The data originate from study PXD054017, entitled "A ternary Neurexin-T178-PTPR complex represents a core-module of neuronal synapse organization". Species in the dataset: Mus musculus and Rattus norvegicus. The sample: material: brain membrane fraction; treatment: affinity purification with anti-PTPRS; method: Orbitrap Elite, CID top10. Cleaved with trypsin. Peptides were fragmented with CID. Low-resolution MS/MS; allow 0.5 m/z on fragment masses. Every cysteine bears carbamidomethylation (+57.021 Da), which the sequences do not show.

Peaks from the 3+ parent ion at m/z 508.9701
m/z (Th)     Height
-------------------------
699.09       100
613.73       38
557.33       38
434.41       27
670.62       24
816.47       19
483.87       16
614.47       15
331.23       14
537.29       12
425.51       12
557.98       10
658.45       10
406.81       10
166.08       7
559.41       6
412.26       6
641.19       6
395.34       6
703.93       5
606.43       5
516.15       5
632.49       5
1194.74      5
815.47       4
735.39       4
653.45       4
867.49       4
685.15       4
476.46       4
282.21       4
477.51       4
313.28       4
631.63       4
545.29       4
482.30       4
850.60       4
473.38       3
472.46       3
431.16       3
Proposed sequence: KGLLFVPPNIDRR
Confidence: 99%
Formula: C70H117N21O17
Error: -3.4 ppm
Matched intensity: 68%
Backbone bonds with an ion: 6 of 12
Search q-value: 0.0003
Precursor neutral mass: 1523.888 Da
Order taken from the database: F5-V6, P7-D11
Annotation:
y(2)²⁺: 166.08
b(3)-NH3: 282.21
y(2)-H2O: 313.28
y(2): 331.23
b(4)-NH3: 395.34
b(4): 412.26
y(7)-H2O²⁺: 425.51
y(7)²⁺: 434.41
y(8)²⁺ or b(9)²⁺: 483.87
y(9)²⁺: 557.33
y(10)²⁺: 613.73
b(6): 658.45
y(11)²⁺: 670.62
y(12)²⁺: 699.09
y(7): 867.49
b(11): 1194.74